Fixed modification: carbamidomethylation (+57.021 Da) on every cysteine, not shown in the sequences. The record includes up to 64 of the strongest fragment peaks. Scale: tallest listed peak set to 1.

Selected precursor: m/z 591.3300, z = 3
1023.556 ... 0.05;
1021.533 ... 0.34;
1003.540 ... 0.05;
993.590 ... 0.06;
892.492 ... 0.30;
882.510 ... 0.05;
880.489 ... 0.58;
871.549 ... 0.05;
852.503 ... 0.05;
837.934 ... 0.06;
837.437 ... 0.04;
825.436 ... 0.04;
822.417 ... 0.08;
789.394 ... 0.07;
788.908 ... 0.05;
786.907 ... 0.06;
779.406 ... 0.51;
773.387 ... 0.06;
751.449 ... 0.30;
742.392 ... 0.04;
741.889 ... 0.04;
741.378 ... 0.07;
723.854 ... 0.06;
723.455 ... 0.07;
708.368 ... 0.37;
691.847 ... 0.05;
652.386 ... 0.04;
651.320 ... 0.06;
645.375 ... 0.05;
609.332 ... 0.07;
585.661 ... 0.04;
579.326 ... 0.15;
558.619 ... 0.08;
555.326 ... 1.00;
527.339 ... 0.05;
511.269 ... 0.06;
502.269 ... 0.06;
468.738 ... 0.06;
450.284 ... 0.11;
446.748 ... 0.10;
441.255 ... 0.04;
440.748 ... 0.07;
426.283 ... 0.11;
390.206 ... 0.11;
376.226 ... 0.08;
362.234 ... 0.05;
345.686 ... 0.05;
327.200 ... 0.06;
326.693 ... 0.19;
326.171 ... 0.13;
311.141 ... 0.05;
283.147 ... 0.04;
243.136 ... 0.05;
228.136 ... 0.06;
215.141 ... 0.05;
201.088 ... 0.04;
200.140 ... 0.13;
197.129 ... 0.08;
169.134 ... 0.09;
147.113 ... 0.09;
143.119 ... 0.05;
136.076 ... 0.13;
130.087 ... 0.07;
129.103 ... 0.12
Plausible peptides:
1. RVVAEPVELAQ(deam)EFRK, 99%
Monoisotopic mass: 1770.9628 Da | Mass error: +3.0 ppm | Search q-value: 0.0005 | Residues the ladder does not order: R1-A4, F13-R14
Assignments: 147.113 is y1 +K; 450.284 is y3 +FR; 579.326 is y4 +E; 708.368 is y5 +Q(deam); 779.406 is y6 +A; 390.206 is y6^2; 892.492 is y7 +L; 446.748 is y7^2; 1021.533 is y8 +E; 511.269 is y8^2; 609.332 is y10^2 +PV; 426.283 is b4; 555.326 is b5 +E; 652.386 is b6 +P; 326.693 is b6^2; 751.449 is b7 +V; 376.226 is b7^2; 880.489 is b8 +E; 440.748 is b8^2; 129.103 is y1-18; 130.087 is y1-17; 345.686 is y5-18^2; 502.269 is y8-18^2; 723.455 is a7; 169.134 is internal PV-28; 197.129 is internal PV; 201.088 is internal AE; 215.141 is internal EL-28; 243.136 is internal EL; 326.171 is internal EPV

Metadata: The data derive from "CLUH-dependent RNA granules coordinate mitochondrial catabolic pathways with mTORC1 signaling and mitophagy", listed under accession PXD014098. Species: Mus musculus. The sample: material: primary hepatocytes; genotype: liver-specific Cluh knockout. Digestion enzyme: trypsin. Peptides were fragmented with HCD and the spectra were recorded on Q Exactive.